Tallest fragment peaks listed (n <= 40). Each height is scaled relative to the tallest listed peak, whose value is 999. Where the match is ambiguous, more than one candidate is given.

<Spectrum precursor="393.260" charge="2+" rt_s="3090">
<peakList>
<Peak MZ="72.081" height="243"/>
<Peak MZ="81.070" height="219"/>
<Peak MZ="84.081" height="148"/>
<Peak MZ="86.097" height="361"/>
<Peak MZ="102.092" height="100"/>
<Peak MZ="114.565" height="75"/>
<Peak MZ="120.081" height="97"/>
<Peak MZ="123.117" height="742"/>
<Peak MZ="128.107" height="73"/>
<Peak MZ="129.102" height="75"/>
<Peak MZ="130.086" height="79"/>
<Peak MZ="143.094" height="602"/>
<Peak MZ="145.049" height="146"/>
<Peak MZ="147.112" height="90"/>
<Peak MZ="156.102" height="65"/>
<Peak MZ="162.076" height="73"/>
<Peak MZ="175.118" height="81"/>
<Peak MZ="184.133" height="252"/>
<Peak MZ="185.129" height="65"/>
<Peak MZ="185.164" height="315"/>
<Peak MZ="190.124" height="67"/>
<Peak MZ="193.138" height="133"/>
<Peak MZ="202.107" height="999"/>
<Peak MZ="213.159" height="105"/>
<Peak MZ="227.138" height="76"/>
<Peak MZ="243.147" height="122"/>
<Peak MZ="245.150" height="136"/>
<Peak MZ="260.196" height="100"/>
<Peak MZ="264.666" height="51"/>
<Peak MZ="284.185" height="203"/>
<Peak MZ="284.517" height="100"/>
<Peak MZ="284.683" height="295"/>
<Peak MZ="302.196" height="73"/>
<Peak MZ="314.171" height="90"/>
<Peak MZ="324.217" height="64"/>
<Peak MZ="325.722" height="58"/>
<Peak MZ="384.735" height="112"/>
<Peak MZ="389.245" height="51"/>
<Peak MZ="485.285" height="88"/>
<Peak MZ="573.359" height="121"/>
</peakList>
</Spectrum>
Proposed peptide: VLLAELK
How sure: very likely
Modified residues: none | Calculated mass: 784.5058 Da | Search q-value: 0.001 | Observed mass: 784.505 Da | Residues whose order the peaks leave open: V1-L2, L3-E5
Fragment ions:
72.081,Imm-V
84.081,Imm-K-NH3
86.097,Imm-L/I
129.102,y1-H2O
130.086,y1-NH3
147.112,y1
185.164,a2
213.159,b2
260.196,y2
314.171,internal-LAE
573.359,y5

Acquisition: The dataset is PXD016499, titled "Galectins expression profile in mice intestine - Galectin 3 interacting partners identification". The sample derives from Mus musculus. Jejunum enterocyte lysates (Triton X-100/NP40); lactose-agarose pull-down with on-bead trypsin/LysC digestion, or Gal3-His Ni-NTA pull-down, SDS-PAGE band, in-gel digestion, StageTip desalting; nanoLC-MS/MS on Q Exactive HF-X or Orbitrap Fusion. Recorded for this sample: strain: C57BL/6; material: jejunum enterocytes. The digesting enzyme was trypsin. Fragmentation type: HCD.